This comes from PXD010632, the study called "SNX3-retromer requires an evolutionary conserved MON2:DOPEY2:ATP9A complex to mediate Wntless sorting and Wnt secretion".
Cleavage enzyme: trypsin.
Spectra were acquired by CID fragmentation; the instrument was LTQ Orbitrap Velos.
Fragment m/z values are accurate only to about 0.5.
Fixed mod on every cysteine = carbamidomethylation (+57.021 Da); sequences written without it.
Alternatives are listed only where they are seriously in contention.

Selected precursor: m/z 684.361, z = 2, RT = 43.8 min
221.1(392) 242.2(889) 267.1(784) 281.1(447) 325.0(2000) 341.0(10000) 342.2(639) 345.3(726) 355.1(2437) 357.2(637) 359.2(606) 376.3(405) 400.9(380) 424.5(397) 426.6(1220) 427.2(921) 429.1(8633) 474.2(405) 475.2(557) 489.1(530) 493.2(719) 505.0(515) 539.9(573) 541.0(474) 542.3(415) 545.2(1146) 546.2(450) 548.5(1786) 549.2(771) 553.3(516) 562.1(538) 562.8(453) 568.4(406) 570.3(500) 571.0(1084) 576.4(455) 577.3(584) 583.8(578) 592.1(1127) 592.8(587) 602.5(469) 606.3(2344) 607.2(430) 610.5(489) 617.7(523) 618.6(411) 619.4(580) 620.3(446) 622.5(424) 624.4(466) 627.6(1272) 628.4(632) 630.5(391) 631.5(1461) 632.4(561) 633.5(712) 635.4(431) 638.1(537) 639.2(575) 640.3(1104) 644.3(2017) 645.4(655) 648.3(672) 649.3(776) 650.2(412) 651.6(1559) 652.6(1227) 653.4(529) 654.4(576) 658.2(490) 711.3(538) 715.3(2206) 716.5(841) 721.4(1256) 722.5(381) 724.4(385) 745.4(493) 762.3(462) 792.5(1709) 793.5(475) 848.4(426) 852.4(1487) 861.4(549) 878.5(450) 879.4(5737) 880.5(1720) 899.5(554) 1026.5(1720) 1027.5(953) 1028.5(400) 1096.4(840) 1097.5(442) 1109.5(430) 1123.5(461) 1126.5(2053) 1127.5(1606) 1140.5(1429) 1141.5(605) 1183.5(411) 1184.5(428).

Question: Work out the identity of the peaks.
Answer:
242.2: y2
357.2: y3
493.2: y4
606.3: y5
721.4: y6
792.5: y7
879.4: y8
1026.5: y9
1140.5: y10
571.0: y10(2+)
342.2: b3
489.1: b4
762.3: b7
1126.5: b10
861.4: y8-18
1123.5: y10-17
325.0: b3-17
745.4: b7-17
1109.5: b10-17
607.2: y5 M+1
722.5: y6 M+1
793.5: y7 M+1
880.5: y8 M+1
1027.5: y9 M+1
1127.5: b10 M+1
1141.5: y10 M+1

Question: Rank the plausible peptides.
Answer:
1. INNFSADIK[+8.0142]DSK[+8.0142] (confidence 0.99)

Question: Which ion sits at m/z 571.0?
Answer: m/z 571.0 is assigned as y10(2+), that is, the last 10 residues (NFSADIKDSK), charge 2+.

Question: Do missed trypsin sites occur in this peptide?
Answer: Count: 0.

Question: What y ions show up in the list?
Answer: y2, y3, y4, y5, y6, y7, y8, y9 and y10.